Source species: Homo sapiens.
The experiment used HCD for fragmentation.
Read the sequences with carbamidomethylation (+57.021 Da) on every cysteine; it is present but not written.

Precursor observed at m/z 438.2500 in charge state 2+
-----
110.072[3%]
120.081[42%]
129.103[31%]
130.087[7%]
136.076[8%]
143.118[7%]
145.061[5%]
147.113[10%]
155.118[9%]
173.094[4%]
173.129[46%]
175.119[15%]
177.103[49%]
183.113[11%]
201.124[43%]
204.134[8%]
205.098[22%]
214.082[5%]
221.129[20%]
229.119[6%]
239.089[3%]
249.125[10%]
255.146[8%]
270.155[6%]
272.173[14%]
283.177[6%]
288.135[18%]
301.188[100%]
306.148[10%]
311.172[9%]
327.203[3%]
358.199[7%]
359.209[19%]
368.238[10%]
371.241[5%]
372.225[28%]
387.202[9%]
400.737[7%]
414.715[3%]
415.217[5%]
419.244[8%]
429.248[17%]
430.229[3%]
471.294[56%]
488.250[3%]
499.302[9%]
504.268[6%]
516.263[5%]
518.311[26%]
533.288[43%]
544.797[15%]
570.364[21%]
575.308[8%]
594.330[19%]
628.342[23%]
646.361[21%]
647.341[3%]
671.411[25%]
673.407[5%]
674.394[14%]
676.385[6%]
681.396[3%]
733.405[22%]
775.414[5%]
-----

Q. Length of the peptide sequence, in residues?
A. The peptide has 9 residues.

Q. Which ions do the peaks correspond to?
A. 301.19: y3, 471.29: y5, 177.10: a2, 173.13: int. TV-CO, 201.12: int. TV, 120.08: imm. F, 129.10: y1-H2O, 372.23: y4, 671.41: y7, 205.10: b2, 570.36: y6, 221.13: int. FT-CO, 288.14: b3-H2O, 429.25: prec-H2O 2+, 183.11: int. TV-H2O, 147.11: y1, 306.15: b3, 249.13: int. FT, 387.20: b4-H2O, 204.13: y2, 400.74: y8-H2O 2+, 130.09: y1-NH3, 283.18: y3-H2O, 327.20: y7-H2O 2+

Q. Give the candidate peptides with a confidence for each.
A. GFTVVAPGK
Confidence in the match: 99%
Also possible: none in contention